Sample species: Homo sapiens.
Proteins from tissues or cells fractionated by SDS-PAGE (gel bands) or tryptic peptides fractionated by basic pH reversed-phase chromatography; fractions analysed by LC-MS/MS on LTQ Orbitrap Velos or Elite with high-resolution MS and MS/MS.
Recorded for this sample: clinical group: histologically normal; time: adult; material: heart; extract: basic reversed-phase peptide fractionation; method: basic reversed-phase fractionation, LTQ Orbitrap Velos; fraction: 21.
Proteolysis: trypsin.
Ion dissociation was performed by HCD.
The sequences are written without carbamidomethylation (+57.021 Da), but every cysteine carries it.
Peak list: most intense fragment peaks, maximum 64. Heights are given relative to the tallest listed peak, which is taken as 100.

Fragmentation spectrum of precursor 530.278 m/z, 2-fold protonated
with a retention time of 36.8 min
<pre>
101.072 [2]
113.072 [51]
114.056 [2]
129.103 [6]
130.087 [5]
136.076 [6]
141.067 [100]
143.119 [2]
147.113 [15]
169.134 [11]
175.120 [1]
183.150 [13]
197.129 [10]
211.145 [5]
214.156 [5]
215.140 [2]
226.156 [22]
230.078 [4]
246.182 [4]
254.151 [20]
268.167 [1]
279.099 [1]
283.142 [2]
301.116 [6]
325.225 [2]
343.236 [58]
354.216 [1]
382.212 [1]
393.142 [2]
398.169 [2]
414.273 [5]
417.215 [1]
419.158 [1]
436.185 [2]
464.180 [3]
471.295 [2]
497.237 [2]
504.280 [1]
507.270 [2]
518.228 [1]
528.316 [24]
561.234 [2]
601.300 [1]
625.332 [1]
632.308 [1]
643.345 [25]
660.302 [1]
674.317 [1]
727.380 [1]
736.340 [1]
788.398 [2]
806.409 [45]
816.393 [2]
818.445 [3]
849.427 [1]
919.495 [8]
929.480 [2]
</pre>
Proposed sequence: (carb)-PIYDGGAPVK
How sure: almost certain, 99%
Modifications: carbamylation on the N-terminus
Share of listed intensity explained: 87%
Bond coverage: 9 of 9
Source protein: Titin (TTN, Q8WZ42)
Residues: 25953-25962
Order not shown by the fragments: none
Fragment matches:
<pre>
101.072 [2] unassigned
113.072 [51] a1
114.056 [2] unassigned
129.103 [6] y1-18
130.087 [5] y1-17
136.076 [6] Imm-Y
141.067 [100] b1
143.119 [2] unassigned
147.113 [15] y1
169.134 [11] int. PV-28
175.120 [1] unassigned
183.150 [13] unassigned
197.129 [10] int. PV
211.145 [5] unassigned
214.156 [5] unassigned
215.140 [2] unassigned
226.156 [22] a2
230.078 [4] int. DGG
246.182 [4] y2
254.151 [20] b2
268.167 [1] int. APV
279.099 [1] int. YD
283.142 [2] int. GGAP
301.116 [6] int. DGGA
325.225 [2] y3-18
343.236 [58] y3
354.216 [1] unassigned
382.212 [1] unassigned
393.142 [2] int. YDGG
398.169 [2] unassigned
414.273 [5] y4
417.215 [1] b3
419.158 [1] unassigned
436.185 [2] unassigned
464.180 [3] unassigned
471.295 [2] y5
497.237 [2] unassigned
504.280 [1] unassigned
507.270 [2] unassigned
518.228 [1] unassigned
528.316 [24] y6
561.234 [2] unassigned
601.300 [1] unassigned
625.332 [1] y7-18
632.308 [1] unassigned
643.345 [25] y7
660.302 [1] unassigned
674.317 [1] unassigned
727.380 [1] unassigned
736.340 [1] unassigned
788.398 [2] y8-18
806.409 [45] y8
816.393 [2] unassigned
818.445 [3] unassigned
849.427 [1] unassigned
919.495 [8] y9
929.480 [2] unassigned
</pre>